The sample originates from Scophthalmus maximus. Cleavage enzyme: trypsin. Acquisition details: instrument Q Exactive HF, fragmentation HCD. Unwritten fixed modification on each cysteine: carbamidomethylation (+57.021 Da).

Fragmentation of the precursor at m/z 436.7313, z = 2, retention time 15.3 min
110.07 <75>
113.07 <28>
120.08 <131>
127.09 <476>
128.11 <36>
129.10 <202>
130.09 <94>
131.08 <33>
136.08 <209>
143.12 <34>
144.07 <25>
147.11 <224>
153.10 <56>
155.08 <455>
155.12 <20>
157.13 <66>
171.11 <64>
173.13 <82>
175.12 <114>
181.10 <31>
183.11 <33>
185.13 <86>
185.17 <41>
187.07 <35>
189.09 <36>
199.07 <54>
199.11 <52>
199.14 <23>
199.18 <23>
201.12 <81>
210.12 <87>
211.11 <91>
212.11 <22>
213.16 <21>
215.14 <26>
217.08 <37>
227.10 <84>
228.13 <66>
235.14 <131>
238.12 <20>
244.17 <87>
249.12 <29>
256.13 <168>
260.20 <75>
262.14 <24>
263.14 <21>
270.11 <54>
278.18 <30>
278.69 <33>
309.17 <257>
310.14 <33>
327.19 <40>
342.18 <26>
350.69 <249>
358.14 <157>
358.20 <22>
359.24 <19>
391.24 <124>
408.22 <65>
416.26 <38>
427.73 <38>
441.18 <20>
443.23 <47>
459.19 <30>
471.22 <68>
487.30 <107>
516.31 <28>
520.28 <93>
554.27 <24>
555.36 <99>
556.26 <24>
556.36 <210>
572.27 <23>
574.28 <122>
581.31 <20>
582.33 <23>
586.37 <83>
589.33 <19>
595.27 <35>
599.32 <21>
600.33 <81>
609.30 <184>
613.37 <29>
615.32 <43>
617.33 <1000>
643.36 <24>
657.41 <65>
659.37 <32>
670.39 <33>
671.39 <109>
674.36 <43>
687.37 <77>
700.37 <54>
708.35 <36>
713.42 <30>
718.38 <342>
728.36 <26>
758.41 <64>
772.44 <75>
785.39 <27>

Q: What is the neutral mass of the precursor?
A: Using (m/z − 1.00728) × 2, the mass is 871.448 Da.

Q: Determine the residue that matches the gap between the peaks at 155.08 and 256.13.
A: Observed difference: 101.05. Matching residue: threonine (T). Residue mass: 101.05.

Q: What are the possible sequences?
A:
* GPTPEMLK: 99%

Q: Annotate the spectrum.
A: 147.11 y1+ +K | 260.20 y2+ +L | 391.24 y3+ +M | 520.28 y4+ +E | 617.33 y5+ +P | 309.17 y5++ | 718.38 y6+ +T | 408.22 y7++ +P | 155.08 b2+ +GP | 256.13 b3+ +T | 129.10 y1-H2O+ | 130.09 y1-NH3+ | 599.32 y5-H2O+ | 700.37 y6-H2O+ | 350.69 y6-H2O++ | 238.12 b3-H2O+ | 127.09 a2+ | 228.13 a3+ | 427.73 precursor-H2O++ | 171.11 int. PT-CO | 181.10 int. PT-H2O | 199.11 int. PT | 227.10 int. PE | 358.14 int. PEM | 459.19 int. TPEM | 471.22 int. PEML

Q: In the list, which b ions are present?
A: b2 and b3.

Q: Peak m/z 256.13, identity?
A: m/z 256.13 = b3+; the first 3 residues (GPT), charge 1+.